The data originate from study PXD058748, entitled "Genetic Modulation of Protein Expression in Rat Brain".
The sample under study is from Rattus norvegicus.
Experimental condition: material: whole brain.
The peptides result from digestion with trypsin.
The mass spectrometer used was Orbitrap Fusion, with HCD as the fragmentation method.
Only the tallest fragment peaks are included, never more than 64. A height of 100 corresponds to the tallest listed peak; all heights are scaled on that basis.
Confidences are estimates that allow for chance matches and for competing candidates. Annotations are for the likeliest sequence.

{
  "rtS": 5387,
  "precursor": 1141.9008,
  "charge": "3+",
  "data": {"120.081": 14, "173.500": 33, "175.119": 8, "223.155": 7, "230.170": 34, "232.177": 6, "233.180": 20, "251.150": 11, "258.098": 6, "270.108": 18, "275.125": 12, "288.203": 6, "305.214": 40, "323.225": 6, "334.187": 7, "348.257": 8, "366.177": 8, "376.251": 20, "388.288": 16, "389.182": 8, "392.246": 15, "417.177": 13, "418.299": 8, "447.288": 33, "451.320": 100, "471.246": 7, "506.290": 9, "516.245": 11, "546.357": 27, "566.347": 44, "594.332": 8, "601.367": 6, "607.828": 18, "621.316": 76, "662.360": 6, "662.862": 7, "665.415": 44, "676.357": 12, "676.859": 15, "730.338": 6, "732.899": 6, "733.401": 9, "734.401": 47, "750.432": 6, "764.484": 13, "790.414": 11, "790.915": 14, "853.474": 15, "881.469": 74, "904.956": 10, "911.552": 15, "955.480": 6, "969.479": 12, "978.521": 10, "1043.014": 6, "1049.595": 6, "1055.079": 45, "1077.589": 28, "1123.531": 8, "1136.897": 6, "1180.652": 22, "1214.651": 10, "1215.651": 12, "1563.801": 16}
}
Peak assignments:
451.320	y1 +K[+304.2071]
566.347	y2 +D
665.415	y3 +V
764.484	y4 +V
911.552	y5 +F
1180.652	y8 +PGD
392.246	b1 +[+304.2071]-S
506.290	b2 +N
621.316	b3 +D
734.401	b4 +L
881.469	b5 +F
978.521	b6 +P
1077.589	b7 +V
1214.651	b8 +H
607.828	b8²⁺
676.357	b9²⁺ +H
732.899	b10²⁺ +L
790.414	b11²⁺ +D
853.474	a5
1049.595	a7
223.155	internal HL-CO
251.150	internal HL
270.108	internal PGD
275.125	internal HH
334.187	internal PVH
366.177	internal HLD
417.177	internal PGDF
471.246	internal PVHH
516.245	internal PGDFV
120.081	imm F
305.214	intact tag
676.859	b9²⁺ 13C
733.401	b10²⁺ 13C
790.915	b11²⁺ 13C
1215.651	b8 13C
Peptide call: [+304.2071]-SNDLFPVHHLDNNEFC[+57.0215]PGDFVVDK[+304.2071] (confidence 99%)
Mods: a TMTpro tag on the N-terminus, carbamidomethylation on C16 and a TMTpro tag on K24
Molecular formula: C141[13C]14H229N35[15N]4O46S
Calculated mass: 3422.6851 Da
Error: -1.3 ppm
Matched intensity: 67%
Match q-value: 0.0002
Protein: (E3-independent) E2 ubiquitin-conjugating enzyme (Ube2o, A0A8I6A0W6)
Species: Rattus norvegicus
Observed mass: 3422.681 Da
Order not shown by the fragments: N12-C16, P17-D19